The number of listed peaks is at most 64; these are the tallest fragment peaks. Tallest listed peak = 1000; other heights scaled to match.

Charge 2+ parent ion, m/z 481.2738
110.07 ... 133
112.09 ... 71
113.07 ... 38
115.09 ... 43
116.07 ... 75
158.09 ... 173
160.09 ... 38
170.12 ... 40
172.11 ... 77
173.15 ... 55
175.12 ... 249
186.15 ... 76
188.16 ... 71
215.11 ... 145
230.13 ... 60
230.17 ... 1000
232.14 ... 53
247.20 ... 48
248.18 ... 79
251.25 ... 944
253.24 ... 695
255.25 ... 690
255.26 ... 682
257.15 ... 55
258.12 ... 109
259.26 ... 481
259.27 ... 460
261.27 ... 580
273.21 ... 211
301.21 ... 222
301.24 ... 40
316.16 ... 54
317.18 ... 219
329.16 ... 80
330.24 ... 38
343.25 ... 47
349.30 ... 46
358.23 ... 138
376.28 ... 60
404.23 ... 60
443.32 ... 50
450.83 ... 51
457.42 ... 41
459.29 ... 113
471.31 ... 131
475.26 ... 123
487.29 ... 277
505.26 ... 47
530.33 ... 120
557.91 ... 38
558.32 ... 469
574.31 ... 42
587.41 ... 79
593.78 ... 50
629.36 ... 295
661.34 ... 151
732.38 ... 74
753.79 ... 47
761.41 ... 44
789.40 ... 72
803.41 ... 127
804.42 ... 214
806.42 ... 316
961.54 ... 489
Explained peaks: {"112.09": "immonium R-NH3", "158.09": "y1-NH3", "175.12": "y1", "215.11": "y2-NH3", "230.17": "whole tag", "232.14": "y2", "273.21": "a1", "301.21": "b1", "316.16": "y3-NH3", "329.16": "WAA internal", "404.23": "y4", "459.29": "a2", "475.26": "y5", "487.29": "b2", "530.33": "a3", "558.32": "b3", "629.36": "b4", "661.34": "y6", "961.54": "precursor"}
Top hit: (+229.16)-AWAATGR (confidence 99%)
Calculated mass: 960.5344 Da
Error: -1.4 ppm
Source protein: Alpha-galactosidase (KIW84_052758, A0A9D4WSZ9)
Protein's organism: Pisum sativum
Neutral mass: 960.533 Da
Order taken from the database: none

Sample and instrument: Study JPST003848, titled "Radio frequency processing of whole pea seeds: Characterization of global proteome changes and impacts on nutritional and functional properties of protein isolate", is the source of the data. Material from Lathyrus oleraceus subsp. oleraceus was analysed. Conditions of this sample: material: seed protein isolate. Proteins were digested with trypsin. The instrument in this experiment was Q Exactive.